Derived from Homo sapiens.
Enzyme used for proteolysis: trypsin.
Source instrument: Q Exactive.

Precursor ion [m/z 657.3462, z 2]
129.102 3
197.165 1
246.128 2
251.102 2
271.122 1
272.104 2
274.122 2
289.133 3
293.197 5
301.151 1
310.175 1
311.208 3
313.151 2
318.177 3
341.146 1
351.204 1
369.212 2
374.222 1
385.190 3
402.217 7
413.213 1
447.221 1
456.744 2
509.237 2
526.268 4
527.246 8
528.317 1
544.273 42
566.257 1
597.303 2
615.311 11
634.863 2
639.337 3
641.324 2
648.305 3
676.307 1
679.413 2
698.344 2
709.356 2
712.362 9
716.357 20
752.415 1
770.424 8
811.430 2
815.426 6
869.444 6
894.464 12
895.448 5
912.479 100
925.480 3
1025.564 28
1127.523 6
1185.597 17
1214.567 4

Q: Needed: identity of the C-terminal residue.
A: Lysine (K)

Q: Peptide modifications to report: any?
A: Yes; carbamidomethylation on C2.

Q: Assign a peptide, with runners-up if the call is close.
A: KC[+57.0215]LPVTAPENGK - 0.99

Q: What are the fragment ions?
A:
129.102 y1-H2O
246.128 int. C[+57.0215]L-CO
271.122 b2-H2O
272.104 b2-NH3
274.122 int. C[+57.0215]L
289.133 b2
301.151 y3-NH3
318.177 y3
341.146 int. PEN
369.212 int. PVTA
374.222 a3
385.190 b3-NH3
402.217 b3
447.221 y4
456.744 y9²⁺
527.246 y5-NH3
544.273 y5
597.303 y6-H2O
615.311 y6
698.344 y7-H2O
716.357 y7
752.415 b7-H2O
770.424 b7
815.426 y8
894.464 y9-H2O
895.448 y9-NH3
912.479 y9
1025.564 y10
1185.597 y11

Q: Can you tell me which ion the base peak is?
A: At m/z 912.479: y9, corresponding to the last 9 residues (PVTAPENGK), charge 1+.

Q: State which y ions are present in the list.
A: y3, y4, y5, y6, y7, y8, y9, y10 and y11.

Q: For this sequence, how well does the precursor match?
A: Theory gives m/z 657.3477; the error is then -2.3 ppm.